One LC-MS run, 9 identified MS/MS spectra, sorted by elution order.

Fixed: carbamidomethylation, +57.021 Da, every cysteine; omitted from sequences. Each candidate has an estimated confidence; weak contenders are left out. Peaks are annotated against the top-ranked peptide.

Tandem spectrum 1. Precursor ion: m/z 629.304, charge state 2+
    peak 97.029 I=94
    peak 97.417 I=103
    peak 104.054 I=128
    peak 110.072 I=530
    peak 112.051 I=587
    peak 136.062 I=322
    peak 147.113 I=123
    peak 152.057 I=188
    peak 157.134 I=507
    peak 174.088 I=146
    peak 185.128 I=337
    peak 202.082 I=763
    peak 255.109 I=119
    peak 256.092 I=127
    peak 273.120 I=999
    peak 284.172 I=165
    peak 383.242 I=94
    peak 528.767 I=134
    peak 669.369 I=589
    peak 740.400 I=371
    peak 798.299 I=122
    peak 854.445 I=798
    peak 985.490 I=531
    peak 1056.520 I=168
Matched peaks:
y(1)+	147.113
y(2)+	284.172
y(3)+	383.242
y(6)+	669.369
y(7)+	740.400
y(8)+	854.445
y(9)+	985.490
y(10)+	1056.520
y(10)++	528.767
b(2)+	202.082
b(3)+	273.120
b(3)-H2O+	255.109
b(3)-NH3+	256.092
a(2)+	174.088
imm(M)	104.054
imm(H)	110.072
Assignment: NSAMNASAQVHK [99%]
Cleavages seen: 8 of 11

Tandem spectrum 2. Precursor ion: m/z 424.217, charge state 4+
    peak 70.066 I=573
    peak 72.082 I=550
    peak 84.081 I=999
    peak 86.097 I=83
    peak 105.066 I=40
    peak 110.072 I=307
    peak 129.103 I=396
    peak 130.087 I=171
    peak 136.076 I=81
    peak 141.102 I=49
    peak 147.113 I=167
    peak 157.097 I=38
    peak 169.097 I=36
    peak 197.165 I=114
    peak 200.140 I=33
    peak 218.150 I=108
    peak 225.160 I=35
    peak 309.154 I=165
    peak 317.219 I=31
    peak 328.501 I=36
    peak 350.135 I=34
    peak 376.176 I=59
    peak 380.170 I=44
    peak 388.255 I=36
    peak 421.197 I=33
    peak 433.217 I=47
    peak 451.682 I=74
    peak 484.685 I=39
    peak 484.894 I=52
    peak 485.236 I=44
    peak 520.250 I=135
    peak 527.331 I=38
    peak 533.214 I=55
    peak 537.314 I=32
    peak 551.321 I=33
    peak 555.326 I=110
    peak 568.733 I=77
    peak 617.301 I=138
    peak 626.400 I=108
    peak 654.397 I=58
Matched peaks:
y(1)+	147.113
y(2)+	218.150
y(3)+	317.219
y(4)+	388.255
y(5)+	551.321
y(13)+++	484.894
y(1)-H2O+	129.103
y(1)-NH3+	130.087
y(2)-H2O+	200.140
b(2)-NH3+	225.160
internal PA-CO	141.102
internal PA	169.097
internal DYA	350.135
imm(P)	70.066
imm(V)	72.082
imm(K-NH3)	84.081
imm(L/I)	86.097
imm(H)	110.072
imm(Y)	136.076
y(13)+++ M+1	485.236
Assignment: KLPAHSCPHDYAVAK [90%]
Cleavages seen: 6 of 14
Likely also present: VTRPTVPSNSGR, charge 3, m/z 424.23; its peaks: y(4)+ 433.217, y(5)+ 520.250, b(5)+ 555.326, y(6)+ 617.301, b(6)+ 654.397

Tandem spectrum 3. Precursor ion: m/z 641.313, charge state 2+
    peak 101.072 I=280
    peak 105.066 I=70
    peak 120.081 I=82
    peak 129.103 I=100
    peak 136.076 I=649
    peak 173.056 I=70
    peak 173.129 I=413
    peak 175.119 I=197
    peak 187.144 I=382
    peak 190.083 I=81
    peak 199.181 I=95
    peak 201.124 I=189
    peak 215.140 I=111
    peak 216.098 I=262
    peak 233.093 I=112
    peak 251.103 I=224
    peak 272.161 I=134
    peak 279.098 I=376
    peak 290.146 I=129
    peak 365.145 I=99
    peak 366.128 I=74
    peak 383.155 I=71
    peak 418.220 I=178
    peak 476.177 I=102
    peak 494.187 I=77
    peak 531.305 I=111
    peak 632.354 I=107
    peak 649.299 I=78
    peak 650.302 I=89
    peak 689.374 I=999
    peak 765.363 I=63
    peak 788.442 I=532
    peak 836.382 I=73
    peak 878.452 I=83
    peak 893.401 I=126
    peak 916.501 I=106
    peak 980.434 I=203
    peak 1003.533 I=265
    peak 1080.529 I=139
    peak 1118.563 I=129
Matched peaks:
y(1)+	175.119
y(3)+	418.220
y(4)+	531.305
y(5)+	632.354
y(6)+	689.374
y(7)+	788.442
y(8)+	916.501
y(9)+	1003.533
y(10)+	1118.563
b(2)+	279.098
b(3)+	366.128
b(4)+	494.187
b(4)-H2O+	476.177
a(2)+	251.103
internal TL-CO	187.144
internal TL	215.140
internal SQ	216.098
internal GTL	272.161
imm(Q)	101.072
imm(Y)	136.076
Assignment: YDSQVGTLGWR [99%]
Cleavages seen: 9 of 10

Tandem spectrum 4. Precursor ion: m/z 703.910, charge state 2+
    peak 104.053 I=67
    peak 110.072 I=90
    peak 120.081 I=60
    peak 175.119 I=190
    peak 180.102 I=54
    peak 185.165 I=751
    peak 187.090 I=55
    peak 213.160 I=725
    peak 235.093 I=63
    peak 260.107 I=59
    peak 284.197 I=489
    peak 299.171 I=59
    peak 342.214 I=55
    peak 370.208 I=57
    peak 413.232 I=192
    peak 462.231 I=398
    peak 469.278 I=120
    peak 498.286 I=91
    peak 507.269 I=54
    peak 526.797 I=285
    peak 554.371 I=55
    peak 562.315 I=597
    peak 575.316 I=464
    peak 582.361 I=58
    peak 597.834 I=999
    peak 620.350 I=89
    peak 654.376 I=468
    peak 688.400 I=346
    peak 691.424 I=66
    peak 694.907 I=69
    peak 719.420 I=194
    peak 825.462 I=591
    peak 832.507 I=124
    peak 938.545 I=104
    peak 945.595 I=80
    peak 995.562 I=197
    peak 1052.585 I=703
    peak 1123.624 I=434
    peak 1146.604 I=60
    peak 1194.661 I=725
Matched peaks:
y(1)+	175.119
y(4)+	462.231
y(5)+	575.316
y(6)+	688.400
y(7)+	825.462
y(7)++	413.232
y(8)+	938.545
y(9)+	995.562
y(9)++	498.286
y(10)+	1052.585
y(10)++	526.797
y(11)+	1123.624
y(11)++	562.315
y(12)+	1194.661
y(12)++	597.834
y(13)++	654.376
b(2)+	213.160
b(3)+	284.197
b(6)+	469.278
b(7)+	582.361
b(8)+	719.420
b(9)+	832.507
b(10)+	945.595
a(2)+	185.165
a(7)+	554.371
a(8)+	691.424
prec-H2O++	694.907
internal AGGL	299.171
imm(H)	110.072
Assignment: VLAAGGLHIIGTER [99%]
Cleavages seen: 11 of 13

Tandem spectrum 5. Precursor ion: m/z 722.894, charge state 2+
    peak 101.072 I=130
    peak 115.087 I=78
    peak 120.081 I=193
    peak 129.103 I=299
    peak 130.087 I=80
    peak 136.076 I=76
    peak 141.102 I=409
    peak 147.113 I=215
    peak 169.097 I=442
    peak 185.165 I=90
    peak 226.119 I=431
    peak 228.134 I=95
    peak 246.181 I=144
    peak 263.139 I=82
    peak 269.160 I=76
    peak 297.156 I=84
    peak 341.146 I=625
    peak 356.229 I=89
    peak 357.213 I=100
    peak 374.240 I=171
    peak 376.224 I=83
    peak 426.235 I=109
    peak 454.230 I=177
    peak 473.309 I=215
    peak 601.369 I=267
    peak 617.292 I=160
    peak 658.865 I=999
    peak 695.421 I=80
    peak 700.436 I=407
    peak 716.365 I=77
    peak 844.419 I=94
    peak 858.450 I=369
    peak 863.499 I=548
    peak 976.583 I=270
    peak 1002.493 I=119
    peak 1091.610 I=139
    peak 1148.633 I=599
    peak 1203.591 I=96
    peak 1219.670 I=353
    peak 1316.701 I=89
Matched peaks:
y(1)+	147.113
y(2)+	246.181
y(3)+	374.240
y(4)+	473.309
y(5)+	601.369
y(6)+	700.436
y(7)+	863.499
y(8)+	976.583
y(9)+	1091.610
y(10)+	1148.633
y(11)+	1219.670
y(12)++	658.865
b(3)+	226.119
b(4)+	297.156
b(9)+	844.419
y(1)-H2O+	129.103
y(1)-NH3+	130.087
y(3)-H2O+	356.229
y(3)-NH3+	357.213
a(2)+	101.072
a(4)+	269.160
internal AP-CO	141.102
internal AP	169.097
internal VQ	228.134
internal YV	263.139
internal PAGD	341.146
internal LYV	376.224
internal PAGDL	454.230
internal PAGDLY	617.292
imm(Y)	136.076
Assignment: GAPAGDLYVQVQVK [99%]
Cleavages seen: 12 of 13

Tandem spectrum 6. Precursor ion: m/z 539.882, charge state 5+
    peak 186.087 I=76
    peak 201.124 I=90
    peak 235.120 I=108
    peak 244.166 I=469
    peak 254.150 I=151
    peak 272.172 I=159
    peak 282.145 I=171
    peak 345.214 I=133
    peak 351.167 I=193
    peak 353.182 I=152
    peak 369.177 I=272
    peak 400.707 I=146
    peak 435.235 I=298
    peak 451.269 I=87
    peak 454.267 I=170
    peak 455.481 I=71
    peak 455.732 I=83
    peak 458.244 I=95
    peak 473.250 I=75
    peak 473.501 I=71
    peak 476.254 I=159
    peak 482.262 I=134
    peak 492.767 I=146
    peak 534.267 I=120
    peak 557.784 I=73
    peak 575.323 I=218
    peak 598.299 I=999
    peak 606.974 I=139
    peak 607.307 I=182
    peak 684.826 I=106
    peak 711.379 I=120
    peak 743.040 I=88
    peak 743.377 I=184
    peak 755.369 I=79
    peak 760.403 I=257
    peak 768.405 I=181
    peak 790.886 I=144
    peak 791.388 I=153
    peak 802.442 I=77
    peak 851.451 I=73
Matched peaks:
y(2)+	244.166
y(3)+	345.214
y(4)+	476.254
y(5)+	575.323
y(7)+	760.403
y(14)++	755.369
y(15)++	790.886
y(21)+++	743.040
b(2)+	186.087
y(4)-H2O+	458.244
y(7)-NH3+	743.377
b(3)-NH3+	282.145
b(4)-NH3+	353.182
b(5)-H2O+	451.269
b(8)-H2O++	400.707
b(10)-H2O++	492.767
internal PHDIA	534.267
y(15)++ M+1	791.388
Assignment: QGIAVPHDIAIAGFHGHDVGQVMTPK [90%]
Cleavages seen: 9 of 25

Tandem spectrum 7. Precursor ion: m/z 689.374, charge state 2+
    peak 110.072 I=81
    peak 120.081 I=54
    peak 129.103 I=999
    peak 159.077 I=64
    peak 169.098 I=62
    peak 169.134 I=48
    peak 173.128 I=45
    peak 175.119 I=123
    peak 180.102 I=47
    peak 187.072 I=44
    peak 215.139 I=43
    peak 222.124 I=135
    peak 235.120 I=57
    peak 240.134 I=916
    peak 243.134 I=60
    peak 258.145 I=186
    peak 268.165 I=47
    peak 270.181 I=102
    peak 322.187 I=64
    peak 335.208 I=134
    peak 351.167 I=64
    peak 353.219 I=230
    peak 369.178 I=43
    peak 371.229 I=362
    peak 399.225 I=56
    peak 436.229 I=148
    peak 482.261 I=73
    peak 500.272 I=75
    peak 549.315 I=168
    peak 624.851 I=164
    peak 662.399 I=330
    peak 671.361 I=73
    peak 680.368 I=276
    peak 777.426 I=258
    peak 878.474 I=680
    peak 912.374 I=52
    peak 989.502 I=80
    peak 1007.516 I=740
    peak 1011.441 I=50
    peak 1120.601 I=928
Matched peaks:
y(1)+	175.119
y(2)+	322.187
y(3)+	436.229
y(4)+	549.315
y(5)+	662.399
y(6)+	777.426
y(7)+	878.474
y(8)+	1007.516
y(9)+	1120.601
y(10)++	624.851
b(2)+	258.145
b(3)+	371.229
b(4)+	500.272
y(8)-H2O+	989.502
b(2)-H2O+	240.134
b(3)-H2O+	353.219
b(4)-H2O+	482.261
prec-H2O++	680.368
internal LE-CO	215.139
internal LE	243.134
imm(F)	120.081
Assignment: EKLETDLLNFR [99%]
Cleavages seen: 10 of 10

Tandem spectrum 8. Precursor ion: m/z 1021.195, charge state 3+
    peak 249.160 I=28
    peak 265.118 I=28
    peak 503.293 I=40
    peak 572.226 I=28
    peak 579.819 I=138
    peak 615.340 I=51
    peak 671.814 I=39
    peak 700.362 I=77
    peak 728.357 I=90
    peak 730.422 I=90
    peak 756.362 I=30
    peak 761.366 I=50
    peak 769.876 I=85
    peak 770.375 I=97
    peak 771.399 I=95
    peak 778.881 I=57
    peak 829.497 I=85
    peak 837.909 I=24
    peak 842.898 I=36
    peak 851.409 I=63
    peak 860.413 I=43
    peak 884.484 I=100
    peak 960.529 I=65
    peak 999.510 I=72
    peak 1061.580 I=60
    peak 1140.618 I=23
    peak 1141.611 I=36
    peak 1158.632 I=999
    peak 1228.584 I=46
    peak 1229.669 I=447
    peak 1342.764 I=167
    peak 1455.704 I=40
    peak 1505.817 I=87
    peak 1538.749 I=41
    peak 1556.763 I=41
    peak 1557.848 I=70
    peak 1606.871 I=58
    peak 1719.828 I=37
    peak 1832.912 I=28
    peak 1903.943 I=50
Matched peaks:
y(4)+	503.293
y(6)+	730.422
y(7)+	829.497
y(8)+	960.529
y(9)+	1061.580
y(10)+	1158.632
y(10)++	579.819
y(11)+	1229.669
y(11)++	615.340
y(12)+	1342.764
y(13)+	1505.817
y(14)+	1606.871
b(6)+	700.362
b(7)+	771.399
b(8)+	884.484
b(9)+	999.510
b(12)+	1228.584
b(13)++	671.814
b(14)+	1455.704
b(14)++	728.357
b(15)+	1556.763
b(15)++	778.881
b(16)+	1719.828
b(16)++	860.413
b(17)+	1832.912
b(18)+	1903.943
y(10)-H2O+	1140.618
y(10)-NH3+	1141.611
b(15)-H2O+	1538.749
b(15)-H2O++	769.876
b(15)-NH3++	770.375
b(16)-H2O++	851.409
internal TY	265.118
Assignment: KSEQNLALDGGDNLTYIAPTMVNLNLTR [99%]
Cleavages seen: 16 of 27

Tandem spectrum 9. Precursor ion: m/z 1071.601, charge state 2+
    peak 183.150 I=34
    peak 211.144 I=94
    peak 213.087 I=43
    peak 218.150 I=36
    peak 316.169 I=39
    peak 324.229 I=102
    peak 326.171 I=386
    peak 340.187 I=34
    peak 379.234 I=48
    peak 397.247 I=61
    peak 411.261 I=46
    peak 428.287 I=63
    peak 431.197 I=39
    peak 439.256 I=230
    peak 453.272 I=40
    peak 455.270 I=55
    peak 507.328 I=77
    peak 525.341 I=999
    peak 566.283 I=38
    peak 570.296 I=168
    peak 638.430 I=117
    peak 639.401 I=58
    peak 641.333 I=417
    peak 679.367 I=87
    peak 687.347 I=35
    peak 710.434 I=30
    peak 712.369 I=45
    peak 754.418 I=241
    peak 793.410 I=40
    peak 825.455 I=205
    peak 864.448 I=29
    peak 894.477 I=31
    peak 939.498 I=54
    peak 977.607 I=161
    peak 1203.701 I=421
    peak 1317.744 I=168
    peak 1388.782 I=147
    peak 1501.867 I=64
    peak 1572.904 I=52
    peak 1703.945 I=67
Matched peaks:
y(2)+	218.150
y(4)+	428.287
y(5)+	525.341
y(6)+	638.430
y(9)+	977.607
y(11)+	1203.701
y(12)+	1317.744
y(13)+	1388.782
y(14)+	1501.867
y(15)+	1572.904
y(16)+	1703.945
b(2)+	213.087
b(3)+	326.171
b(4)+	439.256
b(5)+	570.296
b(6)+	641.333
b(7)+	754.418
b(8)+	825.455
b(9)+	939.498
y(4)-NH3+	411.261
internal PL-CO	183.150
internal PL	211.144
internal IMA	316.169
internal PLI	324.229
internal PEI	340.187
internal PPLA	379.234
internal PEIL	453.272
internal PLIM	455.270
internal PEPEI	566.283
internal PEPEIL	679.367
Assignment: DPLIMALANPEPEILPPLAK [99%]
Cleavages seen: 13 of 19

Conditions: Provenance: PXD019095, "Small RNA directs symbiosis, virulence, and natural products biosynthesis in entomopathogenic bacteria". The sample analysed here came from Photorhabdus laumondii. Enzymatic digestion was performed using trypsin. Analysis was carried out on Q Exactive.